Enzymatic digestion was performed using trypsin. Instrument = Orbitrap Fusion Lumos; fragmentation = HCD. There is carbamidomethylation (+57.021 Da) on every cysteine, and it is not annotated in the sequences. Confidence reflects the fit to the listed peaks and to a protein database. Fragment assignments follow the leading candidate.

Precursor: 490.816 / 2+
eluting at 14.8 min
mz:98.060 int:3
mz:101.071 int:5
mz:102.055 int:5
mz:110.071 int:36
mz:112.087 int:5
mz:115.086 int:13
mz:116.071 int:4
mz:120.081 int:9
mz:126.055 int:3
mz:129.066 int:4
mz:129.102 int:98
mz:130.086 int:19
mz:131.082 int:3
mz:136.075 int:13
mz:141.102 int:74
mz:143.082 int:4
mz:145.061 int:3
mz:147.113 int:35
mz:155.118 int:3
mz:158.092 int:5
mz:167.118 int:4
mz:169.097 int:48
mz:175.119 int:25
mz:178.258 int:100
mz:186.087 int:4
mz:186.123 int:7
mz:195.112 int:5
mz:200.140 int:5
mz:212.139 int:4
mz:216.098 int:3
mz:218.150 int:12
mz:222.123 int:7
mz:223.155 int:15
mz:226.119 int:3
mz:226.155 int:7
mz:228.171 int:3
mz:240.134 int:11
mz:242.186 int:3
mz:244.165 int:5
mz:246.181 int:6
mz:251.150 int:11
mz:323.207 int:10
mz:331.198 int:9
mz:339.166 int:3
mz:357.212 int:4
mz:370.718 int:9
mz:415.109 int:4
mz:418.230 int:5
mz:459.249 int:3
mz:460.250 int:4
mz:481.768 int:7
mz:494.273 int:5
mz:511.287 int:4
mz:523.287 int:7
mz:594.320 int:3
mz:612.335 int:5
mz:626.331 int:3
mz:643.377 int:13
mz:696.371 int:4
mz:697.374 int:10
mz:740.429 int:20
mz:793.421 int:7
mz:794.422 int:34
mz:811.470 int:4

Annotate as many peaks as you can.
| m/z | ion |
|---|---|
| 129.102 | y1-H2O |
| 110.071 | imm H |
| 147.113 | y1 |
| 130.086 | y1-NH3 |
| 223.155 | a2 |
| 251.150 | b2 |
| 246.181 | y2 |
| 494.273 | b4 |
| 228.171 | y2-H2O |

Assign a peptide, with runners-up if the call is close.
{"HLKDIKVK": "fairly confident"}

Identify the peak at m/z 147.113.
Ion: y1. m/z: 147.113. Corresponds to the last residue (K), charge 1+.

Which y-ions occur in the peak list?
y1 and y2.